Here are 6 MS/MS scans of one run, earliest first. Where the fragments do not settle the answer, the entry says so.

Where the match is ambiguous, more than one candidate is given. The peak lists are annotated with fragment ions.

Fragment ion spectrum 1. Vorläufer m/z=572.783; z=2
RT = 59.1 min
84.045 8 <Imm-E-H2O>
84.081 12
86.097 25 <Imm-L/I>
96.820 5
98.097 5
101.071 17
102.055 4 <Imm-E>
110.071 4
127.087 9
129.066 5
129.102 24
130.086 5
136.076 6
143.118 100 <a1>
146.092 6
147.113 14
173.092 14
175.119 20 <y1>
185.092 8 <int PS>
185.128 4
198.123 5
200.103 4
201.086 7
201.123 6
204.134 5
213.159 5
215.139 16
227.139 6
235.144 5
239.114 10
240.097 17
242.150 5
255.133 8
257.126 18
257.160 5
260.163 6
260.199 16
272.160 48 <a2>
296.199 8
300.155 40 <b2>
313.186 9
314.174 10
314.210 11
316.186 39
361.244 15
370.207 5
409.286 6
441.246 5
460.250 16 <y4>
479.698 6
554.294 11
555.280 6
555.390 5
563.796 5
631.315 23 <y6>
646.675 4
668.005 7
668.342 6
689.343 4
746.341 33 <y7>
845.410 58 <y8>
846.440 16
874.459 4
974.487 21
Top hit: [Carbamidomethyl]-LEVDGNPSTR
Assignment confidence: 0.45
Competing matches: LE[Carbamidomethyl]VDGNPSTR (prob. 0.25); none of these (prob. 0.30)
Observed mass: 1143.551 Da

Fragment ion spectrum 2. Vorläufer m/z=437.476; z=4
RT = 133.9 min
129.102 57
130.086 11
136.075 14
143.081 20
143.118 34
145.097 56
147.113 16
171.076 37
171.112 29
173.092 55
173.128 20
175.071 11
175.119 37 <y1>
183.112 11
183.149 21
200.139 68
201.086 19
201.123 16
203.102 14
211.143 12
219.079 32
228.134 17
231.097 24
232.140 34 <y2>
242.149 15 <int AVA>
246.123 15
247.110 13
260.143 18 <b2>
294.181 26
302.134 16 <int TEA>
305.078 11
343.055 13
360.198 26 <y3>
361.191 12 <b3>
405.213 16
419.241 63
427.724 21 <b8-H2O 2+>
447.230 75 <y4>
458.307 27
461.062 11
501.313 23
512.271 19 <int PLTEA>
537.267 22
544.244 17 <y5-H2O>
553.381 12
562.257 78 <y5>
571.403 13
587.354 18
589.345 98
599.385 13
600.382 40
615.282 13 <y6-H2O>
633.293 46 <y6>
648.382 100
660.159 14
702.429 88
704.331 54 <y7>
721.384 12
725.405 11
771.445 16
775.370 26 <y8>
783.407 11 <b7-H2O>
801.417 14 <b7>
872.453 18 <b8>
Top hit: MKTPLTEAVAAADSQGR with an M+1 precursor
Assignment confidence: 0.99
Monoisotopic mass: 1744.8778 Da
Observed mass: 1745.875 Da (M+1 peak)

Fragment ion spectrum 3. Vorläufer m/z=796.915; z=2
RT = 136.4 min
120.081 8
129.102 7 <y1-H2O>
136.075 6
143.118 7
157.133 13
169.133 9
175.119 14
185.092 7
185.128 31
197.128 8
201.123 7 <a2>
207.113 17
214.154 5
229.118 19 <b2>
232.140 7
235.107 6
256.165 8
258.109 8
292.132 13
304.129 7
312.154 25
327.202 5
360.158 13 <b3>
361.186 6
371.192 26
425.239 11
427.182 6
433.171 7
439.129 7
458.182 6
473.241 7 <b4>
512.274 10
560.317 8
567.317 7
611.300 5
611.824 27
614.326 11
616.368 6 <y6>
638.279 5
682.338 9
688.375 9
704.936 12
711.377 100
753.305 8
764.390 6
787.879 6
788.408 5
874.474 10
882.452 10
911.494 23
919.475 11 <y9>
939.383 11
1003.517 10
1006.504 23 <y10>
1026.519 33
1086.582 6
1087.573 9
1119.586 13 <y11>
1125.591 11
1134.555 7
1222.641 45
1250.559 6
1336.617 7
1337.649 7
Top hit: VEMLLSSDTPTGITK with an M+1 precursor
Assignment confidence: 0.90
Monoisotopic mass: 1590.8175 Da
Observed mass: 1591.815 Da (M+1 peak)

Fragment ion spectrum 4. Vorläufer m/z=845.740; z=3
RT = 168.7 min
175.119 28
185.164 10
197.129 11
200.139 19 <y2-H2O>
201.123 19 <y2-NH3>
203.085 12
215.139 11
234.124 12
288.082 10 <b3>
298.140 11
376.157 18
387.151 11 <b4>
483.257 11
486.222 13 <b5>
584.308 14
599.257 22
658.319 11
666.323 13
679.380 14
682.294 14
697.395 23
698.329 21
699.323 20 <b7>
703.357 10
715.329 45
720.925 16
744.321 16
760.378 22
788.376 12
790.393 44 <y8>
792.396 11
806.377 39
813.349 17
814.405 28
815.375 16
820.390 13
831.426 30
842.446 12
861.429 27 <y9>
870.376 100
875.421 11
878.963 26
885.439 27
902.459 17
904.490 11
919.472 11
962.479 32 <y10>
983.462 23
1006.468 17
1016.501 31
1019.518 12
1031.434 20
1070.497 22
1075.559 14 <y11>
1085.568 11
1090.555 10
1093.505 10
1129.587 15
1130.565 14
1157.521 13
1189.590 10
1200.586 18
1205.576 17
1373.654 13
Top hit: GDDVVNVSDDGTITALTAGDATVEAK with an M+1 precursor
Assignment confidence: 0.90
Monoisotopic mass: 2533.2031 Da
Observed mass: 2534.198 Da (M+1 peak)

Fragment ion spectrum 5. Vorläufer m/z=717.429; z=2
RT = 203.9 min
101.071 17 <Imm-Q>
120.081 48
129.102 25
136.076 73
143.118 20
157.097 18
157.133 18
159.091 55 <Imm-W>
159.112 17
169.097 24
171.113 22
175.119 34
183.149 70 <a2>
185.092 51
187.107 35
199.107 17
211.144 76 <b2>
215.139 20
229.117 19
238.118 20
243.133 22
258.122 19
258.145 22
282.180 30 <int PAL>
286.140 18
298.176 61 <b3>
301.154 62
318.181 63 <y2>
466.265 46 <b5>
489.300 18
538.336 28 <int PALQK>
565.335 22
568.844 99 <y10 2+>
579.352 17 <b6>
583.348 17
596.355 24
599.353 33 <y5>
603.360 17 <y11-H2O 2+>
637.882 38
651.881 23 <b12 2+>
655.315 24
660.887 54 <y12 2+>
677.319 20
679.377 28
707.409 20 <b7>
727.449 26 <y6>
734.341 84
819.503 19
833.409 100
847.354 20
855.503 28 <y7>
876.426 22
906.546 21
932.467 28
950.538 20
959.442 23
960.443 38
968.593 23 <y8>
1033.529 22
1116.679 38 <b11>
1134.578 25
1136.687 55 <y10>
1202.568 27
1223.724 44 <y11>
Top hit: LPSPALQKPLAWL
Assignment confidence: 0.99
Monoisotopic mass: 1432.8442 Da
Observed mass: 1432.843 Da
Cleavage: one end was not made by the enzyme

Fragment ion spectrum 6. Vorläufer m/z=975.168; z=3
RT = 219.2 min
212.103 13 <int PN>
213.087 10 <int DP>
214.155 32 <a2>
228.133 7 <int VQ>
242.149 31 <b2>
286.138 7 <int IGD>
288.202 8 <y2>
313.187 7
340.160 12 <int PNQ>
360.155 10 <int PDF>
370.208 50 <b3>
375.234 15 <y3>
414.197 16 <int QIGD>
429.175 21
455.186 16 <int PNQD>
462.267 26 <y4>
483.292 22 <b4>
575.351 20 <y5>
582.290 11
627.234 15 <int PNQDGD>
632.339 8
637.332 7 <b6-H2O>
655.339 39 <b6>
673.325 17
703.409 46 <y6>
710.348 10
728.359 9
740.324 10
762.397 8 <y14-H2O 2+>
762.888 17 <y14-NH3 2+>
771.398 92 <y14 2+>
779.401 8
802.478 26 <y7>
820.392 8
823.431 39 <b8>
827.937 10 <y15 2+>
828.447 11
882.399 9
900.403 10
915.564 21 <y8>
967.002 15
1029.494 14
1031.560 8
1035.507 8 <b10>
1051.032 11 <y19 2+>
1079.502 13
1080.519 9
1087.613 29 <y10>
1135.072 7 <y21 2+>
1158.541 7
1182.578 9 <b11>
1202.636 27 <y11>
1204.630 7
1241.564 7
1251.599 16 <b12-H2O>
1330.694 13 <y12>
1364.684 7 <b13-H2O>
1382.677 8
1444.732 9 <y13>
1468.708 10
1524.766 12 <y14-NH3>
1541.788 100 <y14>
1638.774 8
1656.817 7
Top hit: [Carbamidomethyl]-ALQIGDPAPDFSLPNQDGDLVQLSSLR
Assignment confidence: 0.70
Competing matches: none of these (prob. 0.30)
Observed mass: 2922.482 Da

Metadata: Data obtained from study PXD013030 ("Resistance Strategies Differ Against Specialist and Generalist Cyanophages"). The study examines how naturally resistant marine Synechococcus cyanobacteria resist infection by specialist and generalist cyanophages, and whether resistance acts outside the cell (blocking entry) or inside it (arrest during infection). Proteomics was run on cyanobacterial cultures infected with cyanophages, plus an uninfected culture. Sample details: organism: Synechococcus; treatment: cyanophage infection. Digestion: trypsin. Instrument: Q Exactive (fragmentation by HCD).